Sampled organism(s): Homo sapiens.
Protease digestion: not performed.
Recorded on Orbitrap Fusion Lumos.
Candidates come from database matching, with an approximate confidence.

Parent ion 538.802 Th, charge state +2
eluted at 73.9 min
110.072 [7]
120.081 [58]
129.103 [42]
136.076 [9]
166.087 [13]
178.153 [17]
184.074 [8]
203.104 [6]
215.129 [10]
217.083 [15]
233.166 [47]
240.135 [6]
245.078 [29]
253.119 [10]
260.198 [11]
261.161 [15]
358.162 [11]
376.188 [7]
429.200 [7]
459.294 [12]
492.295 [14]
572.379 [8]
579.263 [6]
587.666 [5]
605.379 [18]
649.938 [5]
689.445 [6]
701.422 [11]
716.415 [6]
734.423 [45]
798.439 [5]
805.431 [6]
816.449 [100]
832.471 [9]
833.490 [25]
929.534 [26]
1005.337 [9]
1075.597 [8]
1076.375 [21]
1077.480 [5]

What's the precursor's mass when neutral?
The expression (m/z − 1.00728) × 2 evaluates to 1075.589 Da.

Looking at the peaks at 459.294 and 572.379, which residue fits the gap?
Delta = 113.085; match: leucine or isoleucine (L/I) (residue mass 113.084).

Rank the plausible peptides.
FLDELAQKL
Probability: 99%
Lower-ranked matches: none

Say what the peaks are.
y2 260.20
y4 459.29
y5 572.38
y6 701.42
y7 816.45
y8 929.53
b2 261.16
b3 376.19
y7-18 798.44
a2 233.17
int. LDE 358.16
int. DELA 429.20
Imm-F 120.08
Probably co-isolated: DEVELFRAV, charge 2, m/z 539.28; its peaks: b2 245.08, y4 492.30, y5 605.38, y6 734.42, y7 833.49